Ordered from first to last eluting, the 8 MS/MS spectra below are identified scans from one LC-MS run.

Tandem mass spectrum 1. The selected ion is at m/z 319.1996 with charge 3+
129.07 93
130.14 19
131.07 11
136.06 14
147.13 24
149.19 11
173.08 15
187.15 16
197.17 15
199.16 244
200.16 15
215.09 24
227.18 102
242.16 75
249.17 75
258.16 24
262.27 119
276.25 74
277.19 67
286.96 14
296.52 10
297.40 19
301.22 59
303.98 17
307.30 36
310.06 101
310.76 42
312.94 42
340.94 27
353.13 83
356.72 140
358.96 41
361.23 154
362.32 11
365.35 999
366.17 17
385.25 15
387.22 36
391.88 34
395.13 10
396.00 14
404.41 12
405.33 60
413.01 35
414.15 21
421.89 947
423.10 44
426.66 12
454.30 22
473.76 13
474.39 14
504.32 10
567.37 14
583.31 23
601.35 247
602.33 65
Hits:
1) LIKPVEEK (prob. 0.99)
Fragment annotation:
y1-H2O	129.07
y1	147.13
a2	199.16
b2	227.18
y2-H2O	258.16
y5++	301.22
b6++	340.94
y6++	365.35
y3-H2O	387.22
y7++	421.89
y5	601.35
y5 isotope	602.33

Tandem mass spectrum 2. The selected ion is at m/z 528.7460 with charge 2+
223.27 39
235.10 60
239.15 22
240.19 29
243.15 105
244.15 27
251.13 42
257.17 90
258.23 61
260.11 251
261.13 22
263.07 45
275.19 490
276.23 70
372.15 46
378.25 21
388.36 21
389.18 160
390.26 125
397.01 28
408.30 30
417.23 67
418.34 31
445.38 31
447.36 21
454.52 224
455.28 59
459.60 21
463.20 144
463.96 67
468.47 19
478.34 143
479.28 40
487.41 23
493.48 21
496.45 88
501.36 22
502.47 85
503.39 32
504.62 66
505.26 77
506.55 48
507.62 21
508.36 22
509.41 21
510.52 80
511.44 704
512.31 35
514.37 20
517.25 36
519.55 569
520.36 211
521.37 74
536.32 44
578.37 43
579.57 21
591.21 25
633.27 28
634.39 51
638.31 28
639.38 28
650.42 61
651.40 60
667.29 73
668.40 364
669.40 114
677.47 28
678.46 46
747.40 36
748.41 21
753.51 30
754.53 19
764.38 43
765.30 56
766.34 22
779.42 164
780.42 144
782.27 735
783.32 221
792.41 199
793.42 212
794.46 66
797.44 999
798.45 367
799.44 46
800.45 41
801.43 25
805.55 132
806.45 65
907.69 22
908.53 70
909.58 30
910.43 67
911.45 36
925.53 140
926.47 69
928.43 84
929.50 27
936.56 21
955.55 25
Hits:
1) MQEFMDKK (prob. 0.99)
Fragment annotation:
b2-NH3	243.15
y2-H2O	257.17
b2	260.11
y2	275.19
b3-NH3	372.15
b3	389.18
y3	390.26
y7++	463.20
precursor-H2O++	519.55
b4	536.32
b5	667.29
y5	668.40
y5 isotope	669.40
b6-H2O	764.38
b6-NH3	765.30
b6-NH3 isotope	766.34
y6-H2O	779.42
b6	782.27
b6 isotope	783.32
y6	797.44
y6 isotope	798.45
b7	910.43
b7 isotope	911.45
y7	925.53
y7 isotope	926.47

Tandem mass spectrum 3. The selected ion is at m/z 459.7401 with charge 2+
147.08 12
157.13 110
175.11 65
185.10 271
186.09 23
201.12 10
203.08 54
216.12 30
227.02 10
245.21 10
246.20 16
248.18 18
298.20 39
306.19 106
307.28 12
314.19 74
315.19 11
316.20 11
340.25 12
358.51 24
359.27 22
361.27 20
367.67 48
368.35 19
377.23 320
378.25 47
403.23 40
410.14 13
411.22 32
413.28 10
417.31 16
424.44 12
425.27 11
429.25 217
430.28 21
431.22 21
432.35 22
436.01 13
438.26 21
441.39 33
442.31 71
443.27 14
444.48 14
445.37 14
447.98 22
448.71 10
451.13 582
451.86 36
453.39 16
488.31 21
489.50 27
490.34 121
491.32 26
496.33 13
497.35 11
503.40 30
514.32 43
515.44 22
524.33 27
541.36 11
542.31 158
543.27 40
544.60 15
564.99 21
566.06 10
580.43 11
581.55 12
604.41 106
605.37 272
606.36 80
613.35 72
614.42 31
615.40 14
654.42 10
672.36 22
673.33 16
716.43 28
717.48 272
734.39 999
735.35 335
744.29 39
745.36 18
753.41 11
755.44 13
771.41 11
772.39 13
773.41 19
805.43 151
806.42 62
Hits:
1) LAEDIAMR (prob. 0.99)
Fragment annotation:
a2 or y1-H2O	157.13
y1	175.11
b2	185.10
y2	306.19
b3	314.19
y6++	367.67
y3	377.23
y3 isotope	378.25
y7++	403.23
b4-H2O	411.22
b4	429.25
b4 isotope	430.28
precursor-H2O++	451.13
y4	490.34
y4 isotope	491.32
a5	514.32
b5-H2O	524.33
b5	542.31
b5 isotope	543.27
y5	605.37
y5 isotope	606.36
b6	613.35
b6 isotope	614.42
y6	734.39
y6 isotope	735.35
y7	805.43
y7 isotope	806.42

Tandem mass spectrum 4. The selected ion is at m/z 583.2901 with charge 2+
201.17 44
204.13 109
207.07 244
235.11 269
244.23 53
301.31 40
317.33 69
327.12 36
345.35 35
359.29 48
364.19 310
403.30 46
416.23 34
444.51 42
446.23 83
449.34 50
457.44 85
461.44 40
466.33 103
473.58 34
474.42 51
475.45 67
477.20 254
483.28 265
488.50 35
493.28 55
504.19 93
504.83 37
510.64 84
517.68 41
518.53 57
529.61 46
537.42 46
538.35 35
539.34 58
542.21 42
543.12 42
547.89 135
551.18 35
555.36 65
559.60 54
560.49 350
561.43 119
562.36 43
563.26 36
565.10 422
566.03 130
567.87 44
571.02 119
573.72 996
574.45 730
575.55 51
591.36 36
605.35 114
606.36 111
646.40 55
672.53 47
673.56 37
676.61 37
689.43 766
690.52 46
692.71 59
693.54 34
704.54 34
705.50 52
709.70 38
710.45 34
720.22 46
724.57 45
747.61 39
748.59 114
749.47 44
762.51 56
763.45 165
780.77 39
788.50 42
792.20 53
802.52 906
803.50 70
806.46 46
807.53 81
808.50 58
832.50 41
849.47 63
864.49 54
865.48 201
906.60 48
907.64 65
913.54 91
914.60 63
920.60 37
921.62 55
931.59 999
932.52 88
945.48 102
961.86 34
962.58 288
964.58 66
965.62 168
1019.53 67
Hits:
1) AYEIENELGK (prob. 0.99)
Fragment annotation:
y2	204.13
a2	207.07
b2	235.11
y3	317.33
b3	364.19
y4	446.23
a4	449.34
y8-H2O++	457.44
y8++	466.33
b4	477.20
y9++	547.89
y5	560.49
y5 isotope	561.43
precursor-H2O++	574.45
b5	606.36
y6	689.43
y6 isotope	690.52
y7	802.52
y7 isotope	803.50
b7-NH3	832.50
b7	849.47
y8-H2O	913.54
y8	931.59
y8 isotope	932.52
b8-NH3	945.48
b8	962.58
b9	1019.53

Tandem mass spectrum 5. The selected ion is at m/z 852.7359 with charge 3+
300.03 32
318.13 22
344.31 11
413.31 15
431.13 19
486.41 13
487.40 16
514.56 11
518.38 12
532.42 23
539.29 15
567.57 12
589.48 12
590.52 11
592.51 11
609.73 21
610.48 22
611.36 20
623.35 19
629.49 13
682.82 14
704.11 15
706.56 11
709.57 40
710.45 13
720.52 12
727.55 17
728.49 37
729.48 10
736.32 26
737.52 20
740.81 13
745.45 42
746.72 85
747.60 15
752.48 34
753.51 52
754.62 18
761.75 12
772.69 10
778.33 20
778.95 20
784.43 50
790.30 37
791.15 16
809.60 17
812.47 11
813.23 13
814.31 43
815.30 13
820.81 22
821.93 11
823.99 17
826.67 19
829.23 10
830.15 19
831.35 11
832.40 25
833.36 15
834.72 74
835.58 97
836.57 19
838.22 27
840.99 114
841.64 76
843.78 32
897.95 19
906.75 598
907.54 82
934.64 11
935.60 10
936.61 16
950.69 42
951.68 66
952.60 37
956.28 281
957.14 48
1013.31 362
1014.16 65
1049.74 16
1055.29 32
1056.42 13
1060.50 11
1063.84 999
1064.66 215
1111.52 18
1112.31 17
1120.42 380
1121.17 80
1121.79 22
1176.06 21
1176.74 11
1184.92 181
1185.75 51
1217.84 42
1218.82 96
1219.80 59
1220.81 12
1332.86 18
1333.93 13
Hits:
1) STEITNVNAFDLSDISESDKNEK (prob. 0.99)
Fragment annotation:
b3-H2O	300.03
b3	318.13
b5	532.42
y19+++	709.57
b7-NH3	728.49
b7-NH3 isotope	729.48
y7-NH3	832.40
y7-NH3 isotope	833.36
y16++	906.75
y17++	956.28
y18++	1013.31
y19++	1063.84
y20++	1120.42
y21++	1184.92

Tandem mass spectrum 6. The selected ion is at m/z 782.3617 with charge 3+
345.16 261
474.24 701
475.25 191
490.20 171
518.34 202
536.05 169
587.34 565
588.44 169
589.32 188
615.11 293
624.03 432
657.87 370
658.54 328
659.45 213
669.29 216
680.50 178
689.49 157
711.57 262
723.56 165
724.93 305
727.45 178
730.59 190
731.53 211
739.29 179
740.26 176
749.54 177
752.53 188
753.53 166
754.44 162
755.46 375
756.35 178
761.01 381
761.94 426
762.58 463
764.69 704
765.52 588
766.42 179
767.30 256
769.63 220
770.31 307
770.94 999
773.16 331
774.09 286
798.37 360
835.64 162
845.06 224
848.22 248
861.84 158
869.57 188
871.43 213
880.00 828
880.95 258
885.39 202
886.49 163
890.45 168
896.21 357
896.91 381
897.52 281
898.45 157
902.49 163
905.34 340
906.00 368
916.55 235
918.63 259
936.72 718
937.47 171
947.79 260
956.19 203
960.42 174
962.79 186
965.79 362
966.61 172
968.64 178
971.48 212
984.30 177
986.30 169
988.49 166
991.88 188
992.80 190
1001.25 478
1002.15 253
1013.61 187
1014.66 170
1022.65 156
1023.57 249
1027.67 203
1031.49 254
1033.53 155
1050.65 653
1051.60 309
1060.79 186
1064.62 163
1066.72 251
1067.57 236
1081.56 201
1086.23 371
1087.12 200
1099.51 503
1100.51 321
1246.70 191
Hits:
1) EYSGVDFSTINTDEEALEVAR (prob. 0.99)
Fragment annotation:
y3	345.16
y4	474.24
y4 isotope	475.25
y5	587.34
y5 isotope	588.44
y11++	624.03
b12++	657.87
y6	658.54
y12++	680.50
b14-H2O++	770.94
b7	798.37
y15++	848.22
b16++	880.00
b8	885.39
y16++	905.34
y8	916.55
b17++	936.72
b18++	1001.25
y9	1031.49
b19++	1050.65
b20++	1086.23
b10	1099.51
b10 isotope	1100.51
y11	1246.70

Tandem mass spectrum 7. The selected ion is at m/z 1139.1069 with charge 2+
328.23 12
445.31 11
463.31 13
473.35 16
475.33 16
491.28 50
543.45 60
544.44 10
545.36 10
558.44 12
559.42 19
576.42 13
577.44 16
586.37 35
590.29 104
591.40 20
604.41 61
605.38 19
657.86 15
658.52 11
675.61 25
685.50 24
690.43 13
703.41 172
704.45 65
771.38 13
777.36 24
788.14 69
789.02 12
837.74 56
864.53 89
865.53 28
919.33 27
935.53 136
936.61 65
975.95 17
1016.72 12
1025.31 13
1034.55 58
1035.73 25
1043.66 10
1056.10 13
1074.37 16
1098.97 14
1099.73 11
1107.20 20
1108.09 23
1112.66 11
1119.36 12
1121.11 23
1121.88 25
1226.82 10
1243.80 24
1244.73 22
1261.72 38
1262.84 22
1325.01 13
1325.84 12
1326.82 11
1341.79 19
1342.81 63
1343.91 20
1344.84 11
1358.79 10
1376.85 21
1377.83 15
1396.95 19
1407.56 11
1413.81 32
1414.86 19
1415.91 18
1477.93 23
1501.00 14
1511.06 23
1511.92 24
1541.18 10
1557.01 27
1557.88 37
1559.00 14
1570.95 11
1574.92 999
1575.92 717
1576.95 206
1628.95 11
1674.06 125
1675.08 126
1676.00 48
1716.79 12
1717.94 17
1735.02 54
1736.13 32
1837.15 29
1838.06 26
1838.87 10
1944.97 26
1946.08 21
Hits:
1) IDVLYVPTDNLVASSM(+15.99)PIVSK (prob. 0.99)
Fragment annotation:
y5	543.45
y5 isotope	544.44
b5-H2O	586.37
b5	604.41
b5 isotope	605.38
a6	675.61
b6-H2O	685.50
y6	690.43
b6	703.41
b6 isotope	704.45
y7	777.36
y15++	788.14
y16++	837.74
y8	864.53
y8 isotope	865.53
y9	935.53
y9 isotope	936.61
y10	1034.55
y10 isotope	1035.73
y12	1261.72
y12 isotope	1262.84
b12	1342.81
b12 isotope	1343.91
y13	1376.85
y13 isotope	1377.83
b13	1413.81
b13 isotope	1414.86
y14	1477.93
y15-H2O	1557.01
y15-NH3	1557.88
y15-NH3 isotope	1559.00
y15	1574.92
y15 isotope	1575.92
y16	1674.06
y16 isotope	1675.08
b16	1735.02
b16 isotope	1736.13
y17	1837.15
y17 isotope	1838.06
b18	1944.97
b18 isotope	1946.08

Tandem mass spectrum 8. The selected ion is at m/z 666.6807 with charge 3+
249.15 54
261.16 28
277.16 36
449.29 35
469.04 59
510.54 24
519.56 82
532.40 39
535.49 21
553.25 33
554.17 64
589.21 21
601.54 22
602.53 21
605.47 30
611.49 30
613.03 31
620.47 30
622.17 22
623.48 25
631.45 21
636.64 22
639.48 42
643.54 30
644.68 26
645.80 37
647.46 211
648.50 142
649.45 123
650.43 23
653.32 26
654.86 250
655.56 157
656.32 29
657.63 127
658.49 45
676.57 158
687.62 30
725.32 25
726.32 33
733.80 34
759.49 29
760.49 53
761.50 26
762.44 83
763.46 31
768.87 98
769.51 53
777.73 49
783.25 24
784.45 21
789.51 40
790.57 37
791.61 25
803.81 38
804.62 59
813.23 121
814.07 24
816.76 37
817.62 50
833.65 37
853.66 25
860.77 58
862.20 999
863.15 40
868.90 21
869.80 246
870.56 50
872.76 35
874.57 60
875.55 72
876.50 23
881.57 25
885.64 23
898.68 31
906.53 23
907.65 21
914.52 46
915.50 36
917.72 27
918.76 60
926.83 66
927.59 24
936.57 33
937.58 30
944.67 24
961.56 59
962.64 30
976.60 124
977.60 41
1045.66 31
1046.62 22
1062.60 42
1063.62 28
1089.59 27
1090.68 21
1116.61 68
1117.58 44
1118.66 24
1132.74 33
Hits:
1) HVVLPENFTSNIDSAINK (prob. 0.99)
Fragment annotation:
y2	261.16
b4	449.29
b9++	519.56
y5	532.40
y6	647.46
b6-H2O	657.63
b6-H2O isotope	658.49
b12++	676.57
y7	760.49
y7 isotope	761.50
b14-H2O++ or b14-NH3++	768.87
b7	789.51
b15++	813.23
b16++	869.80
y8	874.57
b8	936.57
y9	961.56
y9 isotope	962.64
y10	1062.60
y10 isotope	1063.62

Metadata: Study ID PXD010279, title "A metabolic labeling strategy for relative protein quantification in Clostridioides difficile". The origin of the sample is Clostridioides difficile 630. Experimental condition: strain: 630Δerm; material: cells; extract: cytosolic protein fraction; medium: brain heart infusion (BHI) complex medium; time: late exponential phase; internal standard: 15N-labelled cells grown on 15N-CDCM. Proteolysis: trypsin. Spectra were recorded on LTQ Orbitrap Velos using CID fragmentation. The fragment scans are low resolution (about ±0.5 m/z).